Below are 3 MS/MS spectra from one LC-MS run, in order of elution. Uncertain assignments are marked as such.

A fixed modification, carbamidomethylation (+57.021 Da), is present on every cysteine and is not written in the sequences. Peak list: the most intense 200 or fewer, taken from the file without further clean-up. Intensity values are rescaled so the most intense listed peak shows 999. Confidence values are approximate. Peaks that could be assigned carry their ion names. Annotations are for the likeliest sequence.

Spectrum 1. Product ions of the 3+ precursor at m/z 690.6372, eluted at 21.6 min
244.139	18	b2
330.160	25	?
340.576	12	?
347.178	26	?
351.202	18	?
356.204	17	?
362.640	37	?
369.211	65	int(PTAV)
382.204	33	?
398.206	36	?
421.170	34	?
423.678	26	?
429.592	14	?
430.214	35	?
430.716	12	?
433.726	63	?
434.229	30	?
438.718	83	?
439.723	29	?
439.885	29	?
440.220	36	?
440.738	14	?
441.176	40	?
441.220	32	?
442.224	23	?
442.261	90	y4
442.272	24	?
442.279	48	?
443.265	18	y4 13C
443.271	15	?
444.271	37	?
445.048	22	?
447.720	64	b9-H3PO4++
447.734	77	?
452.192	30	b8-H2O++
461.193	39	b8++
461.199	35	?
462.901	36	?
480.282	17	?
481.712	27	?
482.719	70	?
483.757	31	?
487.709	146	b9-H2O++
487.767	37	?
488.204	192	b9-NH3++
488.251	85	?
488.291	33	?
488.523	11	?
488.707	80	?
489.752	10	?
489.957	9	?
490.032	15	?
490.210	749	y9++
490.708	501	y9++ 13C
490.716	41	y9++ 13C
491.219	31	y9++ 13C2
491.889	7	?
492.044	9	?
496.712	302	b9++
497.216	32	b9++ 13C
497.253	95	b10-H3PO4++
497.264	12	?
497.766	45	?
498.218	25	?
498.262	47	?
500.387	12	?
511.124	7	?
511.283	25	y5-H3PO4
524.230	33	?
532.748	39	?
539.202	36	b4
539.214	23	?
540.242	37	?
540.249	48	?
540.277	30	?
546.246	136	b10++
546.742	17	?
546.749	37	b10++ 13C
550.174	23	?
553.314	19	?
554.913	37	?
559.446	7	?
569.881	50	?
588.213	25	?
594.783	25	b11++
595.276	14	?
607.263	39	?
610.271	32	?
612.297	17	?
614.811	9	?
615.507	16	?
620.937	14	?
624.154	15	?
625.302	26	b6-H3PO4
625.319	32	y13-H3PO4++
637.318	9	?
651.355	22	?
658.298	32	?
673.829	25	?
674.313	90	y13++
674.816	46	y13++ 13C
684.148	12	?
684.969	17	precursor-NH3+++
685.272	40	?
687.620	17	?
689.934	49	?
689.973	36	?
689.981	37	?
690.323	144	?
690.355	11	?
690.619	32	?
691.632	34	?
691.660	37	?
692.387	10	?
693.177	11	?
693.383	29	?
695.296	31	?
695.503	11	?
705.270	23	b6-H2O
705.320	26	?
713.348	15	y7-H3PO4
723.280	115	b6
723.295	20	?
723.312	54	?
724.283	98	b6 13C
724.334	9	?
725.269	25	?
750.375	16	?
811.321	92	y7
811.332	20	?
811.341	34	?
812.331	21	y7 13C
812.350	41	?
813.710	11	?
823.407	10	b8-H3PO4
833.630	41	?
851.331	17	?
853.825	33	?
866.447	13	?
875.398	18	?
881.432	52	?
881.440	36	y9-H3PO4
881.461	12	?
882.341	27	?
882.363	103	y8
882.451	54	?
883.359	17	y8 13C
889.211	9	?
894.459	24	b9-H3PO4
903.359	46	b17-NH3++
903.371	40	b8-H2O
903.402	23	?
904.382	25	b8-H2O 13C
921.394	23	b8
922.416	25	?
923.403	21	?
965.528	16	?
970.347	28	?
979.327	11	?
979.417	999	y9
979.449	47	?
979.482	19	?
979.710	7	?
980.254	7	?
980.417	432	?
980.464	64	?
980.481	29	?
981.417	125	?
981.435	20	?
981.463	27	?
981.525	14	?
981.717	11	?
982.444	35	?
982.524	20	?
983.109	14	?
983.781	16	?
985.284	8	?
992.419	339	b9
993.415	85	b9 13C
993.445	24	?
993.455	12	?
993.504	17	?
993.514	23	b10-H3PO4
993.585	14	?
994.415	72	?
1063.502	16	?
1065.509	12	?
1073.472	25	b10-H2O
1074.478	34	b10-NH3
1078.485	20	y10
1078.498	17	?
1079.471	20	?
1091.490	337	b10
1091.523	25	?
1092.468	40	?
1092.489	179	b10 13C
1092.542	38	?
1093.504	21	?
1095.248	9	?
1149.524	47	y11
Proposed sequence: RSS[Phospho]QPSPTAVPASDS[Phospho]PPTK
Confidence: 0.40
Next best: RS[Phospho]SQPSPTAVPASDS[Phospho]PPTK [0.30]; RSSQPS[Phospho]PTAVPASDS[Phospho]PPTK [0.20]
Too few site-determining ions to place the modification firmly.
From protein: MAP7 domain-containing protein 1 (MAP7D1, Q3KQU3)
Taxon: Homo sapiens
Precursor neutral mass: 2068.890 Da

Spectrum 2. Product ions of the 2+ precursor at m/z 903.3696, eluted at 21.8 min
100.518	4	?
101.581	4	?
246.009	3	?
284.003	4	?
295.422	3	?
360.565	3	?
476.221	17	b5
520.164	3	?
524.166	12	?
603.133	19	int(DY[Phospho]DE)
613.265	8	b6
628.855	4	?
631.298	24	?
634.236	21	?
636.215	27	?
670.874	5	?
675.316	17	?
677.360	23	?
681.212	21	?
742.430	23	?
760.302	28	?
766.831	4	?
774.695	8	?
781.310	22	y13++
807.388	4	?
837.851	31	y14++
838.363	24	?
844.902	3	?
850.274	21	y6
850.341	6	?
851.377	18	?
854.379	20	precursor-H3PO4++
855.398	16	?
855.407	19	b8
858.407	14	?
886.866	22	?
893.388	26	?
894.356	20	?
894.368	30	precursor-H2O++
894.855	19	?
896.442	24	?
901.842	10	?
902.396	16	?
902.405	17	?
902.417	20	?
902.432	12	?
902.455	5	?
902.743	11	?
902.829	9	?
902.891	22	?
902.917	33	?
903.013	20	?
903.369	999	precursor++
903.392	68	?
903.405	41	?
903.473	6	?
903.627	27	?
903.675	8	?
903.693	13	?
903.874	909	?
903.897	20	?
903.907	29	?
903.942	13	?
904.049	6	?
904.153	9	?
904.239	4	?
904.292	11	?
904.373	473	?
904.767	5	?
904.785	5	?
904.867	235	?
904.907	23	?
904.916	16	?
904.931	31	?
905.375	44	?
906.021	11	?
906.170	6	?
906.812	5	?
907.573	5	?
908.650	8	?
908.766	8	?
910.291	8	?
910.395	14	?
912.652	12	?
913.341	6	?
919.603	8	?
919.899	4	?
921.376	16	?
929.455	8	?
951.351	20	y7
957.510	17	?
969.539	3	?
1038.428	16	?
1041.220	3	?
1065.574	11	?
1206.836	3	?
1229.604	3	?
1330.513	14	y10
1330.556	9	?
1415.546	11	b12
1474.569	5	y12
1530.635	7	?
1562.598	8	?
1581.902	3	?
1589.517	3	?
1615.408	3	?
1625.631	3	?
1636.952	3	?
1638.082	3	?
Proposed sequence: MISSGHELTTDY[Phospho]DEK
Confidence: 0.99
PTMs: phosphorylation on Y12
From protein: Ubiquitin carboxyl-terminal hydrolase 34 (USP34, Q70CQ2)
Taxon: Homo sapiens
Precursor neutral mass: 1804.725 Da

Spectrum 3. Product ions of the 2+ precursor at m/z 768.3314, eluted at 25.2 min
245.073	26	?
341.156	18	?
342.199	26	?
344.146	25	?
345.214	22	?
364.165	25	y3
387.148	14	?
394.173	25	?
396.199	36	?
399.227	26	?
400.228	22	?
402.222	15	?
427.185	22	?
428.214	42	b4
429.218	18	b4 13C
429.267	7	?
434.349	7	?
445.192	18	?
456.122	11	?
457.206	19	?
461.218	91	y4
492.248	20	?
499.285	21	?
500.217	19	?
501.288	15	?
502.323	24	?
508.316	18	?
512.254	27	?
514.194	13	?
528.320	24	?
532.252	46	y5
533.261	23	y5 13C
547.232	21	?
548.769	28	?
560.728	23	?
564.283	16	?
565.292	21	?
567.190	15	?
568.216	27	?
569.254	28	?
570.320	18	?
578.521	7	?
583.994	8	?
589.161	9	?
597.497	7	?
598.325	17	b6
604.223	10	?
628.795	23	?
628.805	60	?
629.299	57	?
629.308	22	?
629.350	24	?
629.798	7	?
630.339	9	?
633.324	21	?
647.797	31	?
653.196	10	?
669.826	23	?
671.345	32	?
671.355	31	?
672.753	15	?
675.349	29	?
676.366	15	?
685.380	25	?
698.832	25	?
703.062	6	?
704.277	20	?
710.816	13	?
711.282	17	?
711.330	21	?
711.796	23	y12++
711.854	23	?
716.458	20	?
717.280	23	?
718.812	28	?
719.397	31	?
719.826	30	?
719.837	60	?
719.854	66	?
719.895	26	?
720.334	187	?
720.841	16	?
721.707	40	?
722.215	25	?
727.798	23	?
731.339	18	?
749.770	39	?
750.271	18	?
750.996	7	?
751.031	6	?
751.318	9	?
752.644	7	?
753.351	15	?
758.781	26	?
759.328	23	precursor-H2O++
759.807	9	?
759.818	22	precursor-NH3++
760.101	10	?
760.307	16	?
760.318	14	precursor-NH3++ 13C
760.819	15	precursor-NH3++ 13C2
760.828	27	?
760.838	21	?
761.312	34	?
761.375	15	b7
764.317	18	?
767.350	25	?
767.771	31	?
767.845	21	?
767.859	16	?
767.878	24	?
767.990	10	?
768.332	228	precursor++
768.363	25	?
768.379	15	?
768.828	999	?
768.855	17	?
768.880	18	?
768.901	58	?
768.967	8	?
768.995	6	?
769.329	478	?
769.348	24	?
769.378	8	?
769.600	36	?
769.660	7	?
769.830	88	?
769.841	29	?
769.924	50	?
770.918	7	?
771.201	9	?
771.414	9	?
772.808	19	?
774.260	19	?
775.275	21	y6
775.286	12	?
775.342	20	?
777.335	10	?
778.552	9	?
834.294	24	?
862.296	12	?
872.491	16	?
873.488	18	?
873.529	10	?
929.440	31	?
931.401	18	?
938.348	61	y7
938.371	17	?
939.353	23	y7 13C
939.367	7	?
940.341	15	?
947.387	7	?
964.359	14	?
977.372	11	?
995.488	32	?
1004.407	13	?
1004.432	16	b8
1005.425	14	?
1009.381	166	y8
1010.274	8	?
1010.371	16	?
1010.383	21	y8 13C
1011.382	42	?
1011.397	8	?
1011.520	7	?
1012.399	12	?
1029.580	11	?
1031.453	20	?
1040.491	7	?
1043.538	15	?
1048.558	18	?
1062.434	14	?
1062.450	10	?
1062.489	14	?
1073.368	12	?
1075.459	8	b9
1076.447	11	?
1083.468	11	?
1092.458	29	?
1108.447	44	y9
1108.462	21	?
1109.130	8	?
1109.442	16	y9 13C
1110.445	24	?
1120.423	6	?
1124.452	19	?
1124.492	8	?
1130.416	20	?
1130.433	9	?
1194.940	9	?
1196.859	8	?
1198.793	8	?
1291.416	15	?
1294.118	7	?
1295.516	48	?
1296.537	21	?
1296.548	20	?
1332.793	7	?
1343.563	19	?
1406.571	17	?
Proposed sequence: LQGEVAYY[Phospho]APCGK
Confidence: 0.80
Next best: LQGEVAY[Phospho]YAPCGK [0.15]
Too few site-determining ions to place the modification firmly.
From protein: Bromodomain adjacent to zinc finger domain protein 2B (BAZ2B, Q9UIF8)
Taxon: Homo sapiens
Precursor neutral mass: 1534.648 Da

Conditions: Source species: Homo sapiens. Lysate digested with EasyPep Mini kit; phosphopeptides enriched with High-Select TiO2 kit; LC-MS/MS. Experimental condition: strain: HEK293T; material: cell lysate; extract: TiO2 phosphopeptide enrichment. Cleavage enzyme: trypsin.